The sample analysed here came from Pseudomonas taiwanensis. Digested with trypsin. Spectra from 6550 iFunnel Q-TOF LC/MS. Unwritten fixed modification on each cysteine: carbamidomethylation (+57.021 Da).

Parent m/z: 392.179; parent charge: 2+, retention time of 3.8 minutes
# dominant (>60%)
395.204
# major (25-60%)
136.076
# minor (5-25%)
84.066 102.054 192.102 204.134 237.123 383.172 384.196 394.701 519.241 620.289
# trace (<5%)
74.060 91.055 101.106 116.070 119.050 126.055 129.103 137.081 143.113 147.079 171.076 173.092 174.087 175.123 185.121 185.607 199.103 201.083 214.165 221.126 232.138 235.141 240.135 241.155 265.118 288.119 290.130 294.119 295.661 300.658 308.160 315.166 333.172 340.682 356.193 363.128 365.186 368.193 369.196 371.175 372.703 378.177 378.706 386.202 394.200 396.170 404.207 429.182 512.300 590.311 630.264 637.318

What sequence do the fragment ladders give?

Precursor m/z 392.179, charge 2+, neutral mass 782.343 Da.

Starting from water plus a proton (19.018), the y series reads from the C-terminus:
y2 204.134: +185.116 = a gap that could be G + K
y3 333.172: +129.038 = E
y4 404.207: +71.035 = A
y5 519.241: +115.034 = D
y6 620.289: +101.048 = T
Mass difference, last y ion to MH+: 163.06 = Y

Putting the steps together: YTDAE<185.116>. This is not a full sequence.

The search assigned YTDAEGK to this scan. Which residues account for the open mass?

GK weighs 185.116, for the gap of 185.116.
The whole peptide comes to 782.345 Da, against 782.343 measured.

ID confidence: 0.99
Peak annotations: imm. T = 74.060; imm. K = 101.106; imm. E = 102.054; y(1)-H2O = 129.103; imm. Y = 136.076; y(2) = 204.134; a(2) = 237.123; b(2) = 265.118; int(TDA) = 288.119; y(3)-H2O = 315.166; y(3) = 333.172; precursor-H2O 2+ = 383.172; y(4)-H2O = 386.202; y(4) = 404.207; y(5) = 519.241; y(6) = 620.289